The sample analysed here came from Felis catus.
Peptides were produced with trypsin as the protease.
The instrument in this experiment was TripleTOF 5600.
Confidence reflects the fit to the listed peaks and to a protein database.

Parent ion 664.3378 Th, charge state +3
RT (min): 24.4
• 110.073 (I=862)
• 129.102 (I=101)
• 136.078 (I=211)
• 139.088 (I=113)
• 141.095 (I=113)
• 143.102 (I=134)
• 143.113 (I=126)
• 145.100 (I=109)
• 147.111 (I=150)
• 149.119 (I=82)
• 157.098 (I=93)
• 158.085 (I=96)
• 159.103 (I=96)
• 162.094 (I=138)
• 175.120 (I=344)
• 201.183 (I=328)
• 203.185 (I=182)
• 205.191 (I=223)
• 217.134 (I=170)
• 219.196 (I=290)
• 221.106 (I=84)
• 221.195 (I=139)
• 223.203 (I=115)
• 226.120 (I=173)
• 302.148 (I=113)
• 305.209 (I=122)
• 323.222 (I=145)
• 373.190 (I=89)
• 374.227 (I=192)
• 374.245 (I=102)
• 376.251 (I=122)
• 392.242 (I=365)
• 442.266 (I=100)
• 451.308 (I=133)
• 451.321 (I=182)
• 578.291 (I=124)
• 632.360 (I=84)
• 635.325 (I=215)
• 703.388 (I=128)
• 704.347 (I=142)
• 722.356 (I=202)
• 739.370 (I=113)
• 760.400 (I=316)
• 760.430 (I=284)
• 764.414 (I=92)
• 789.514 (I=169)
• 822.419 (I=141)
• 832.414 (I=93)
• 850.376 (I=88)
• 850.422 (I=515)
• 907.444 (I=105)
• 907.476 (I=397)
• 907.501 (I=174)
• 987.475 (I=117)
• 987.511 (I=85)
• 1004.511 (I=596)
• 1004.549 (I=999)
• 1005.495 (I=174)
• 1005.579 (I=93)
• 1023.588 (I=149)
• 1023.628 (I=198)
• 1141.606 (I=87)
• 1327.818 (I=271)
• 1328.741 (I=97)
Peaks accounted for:
y9 1004.549
imm(H) 110.073
b6 850.422
y8 907.476
b1 392.242
y1 175.120
y7 760.400
b4 635.325
b5 722.356
b5-H2O 704.347
a6 822.419
y6 703.388
cleaved tag 305.209
b7 987.475
int. PFG 302.148
b6-H2O 832.414
y10 1141.606
y9-NH3 987.511
y5 632.360
Match: (+304.21)-SGEGSQHPFGAMNIVR, 99%
Modifications: an iTRAQ 8-plex tag on the N-terminus; Elemental formula: C78[13C]7H135N26[15N]O26S; Theoretical neutral mass: 1989.9997 Da; Explained intensity: 43%; Species: Felis catus; Order not shown by the fragments: G2-G4, M12-V15